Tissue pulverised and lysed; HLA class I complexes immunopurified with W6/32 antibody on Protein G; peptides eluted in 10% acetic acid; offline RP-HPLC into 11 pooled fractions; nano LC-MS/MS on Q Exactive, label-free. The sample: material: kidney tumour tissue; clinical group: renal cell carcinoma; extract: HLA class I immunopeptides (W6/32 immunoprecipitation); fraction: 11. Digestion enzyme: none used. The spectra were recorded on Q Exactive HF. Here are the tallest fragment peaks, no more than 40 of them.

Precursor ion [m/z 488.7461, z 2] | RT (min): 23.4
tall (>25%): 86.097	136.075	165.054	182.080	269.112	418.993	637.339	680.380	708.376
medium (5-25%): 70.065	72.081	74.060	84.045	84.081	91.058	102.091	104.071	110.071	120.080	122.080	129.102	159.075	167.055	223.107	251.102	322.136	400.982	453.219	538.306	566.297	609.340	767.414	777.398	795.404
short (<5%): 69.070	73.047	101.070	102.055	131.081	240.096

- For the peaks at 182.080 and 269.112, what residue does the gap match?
  The gap comes to 87.032. The residue that fits is serine (S), residue mass 87.032.

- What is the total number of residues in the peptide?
  9 residues.

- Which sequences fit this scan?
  {"[Gln->pyro-Glu]-QQGRIAASY": "99%"}

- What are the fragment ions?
  84.045 a1+ | 86.097 Imm-L/I | 101.070 Imm-Q | 131.081 int(AS-CO) | 136.075 Imm-Y | 159.075 int(AS) | 182.080 y1+ | 240.096 b2+ | 251.102 y2-H2O+ | 269.112 y2+ | 322.136 y3-H2O+ | 453.219 b4+ | 538.306 a5+ | 566.297 b5+ | 609.340 a6+ | 637.339 b6+ | 680.380 a7+ | 708.376 b7+ | 767.414 a8+ | 777.398 b8-H2O+ | 795.404 b8+